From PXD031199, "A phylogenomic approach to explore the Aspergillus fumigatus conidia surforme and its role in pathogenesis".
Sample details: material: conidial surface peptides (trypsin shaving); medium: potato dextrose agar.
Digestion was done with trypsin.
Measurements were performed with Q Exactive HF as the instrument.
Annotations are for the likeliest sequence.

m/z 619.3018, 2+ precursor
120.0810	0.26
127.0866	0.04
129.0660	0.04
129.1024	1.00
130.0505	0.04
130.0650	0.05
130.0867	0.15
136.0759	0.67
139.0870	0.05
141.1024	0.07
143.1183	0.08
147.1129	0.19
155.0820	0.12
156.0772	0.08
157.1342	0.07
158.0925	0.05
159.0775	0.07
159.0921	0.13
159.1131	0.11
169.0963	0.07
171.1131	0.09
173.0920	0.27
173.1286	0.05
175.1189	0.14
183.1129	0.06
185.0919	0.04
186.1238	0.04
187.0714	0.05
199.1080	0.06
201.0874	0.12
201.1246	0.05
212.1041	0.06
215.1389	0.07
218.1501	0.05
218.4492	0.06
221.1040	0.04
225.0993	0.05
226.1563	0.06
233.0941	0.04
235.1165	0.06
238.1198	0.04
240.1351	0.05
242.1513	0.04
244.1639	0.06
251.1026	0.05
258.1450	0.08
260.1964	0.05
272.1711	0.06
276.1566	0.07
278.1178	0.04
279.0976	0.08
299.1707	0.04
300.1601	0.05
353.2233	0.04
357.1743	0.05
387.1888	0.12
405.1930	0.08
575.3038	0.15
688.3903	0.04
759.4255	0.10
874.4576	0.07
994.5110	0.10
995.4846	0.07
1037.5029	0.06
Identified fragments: {"147.1129": "y(1)+", "276.1566": "y(2)+", "405.1930": "y(3)+", "575.3038": "y(5)+", "688.3903": "y(6)+", "759.4255": "y(7)+", "874.4576": "y(8)+", "1037.5029": "y(9)+", "201.0874": "b(2)+", "129.1024": "y(1)-H2O+", "130.0867": "y(1)-NH3+", "258.1450": "y(2)-H2O+", "387.1888": "y(3)-H2O+", "173.0920": "a(2)+", "242.1513": "int ALG", "357.1743": "int DALG", "136.0759": "Y immonium"}
Proposed peptides: {"AEYDALGLEEK": "very high"}
Modifications: none; Elemental formula: C54H84N12O21; Monoisotopic mass: 1236.5874 Da; Cleavages seen: 8 of 10; Order not shown by the fragments: A1-E2, G7-L8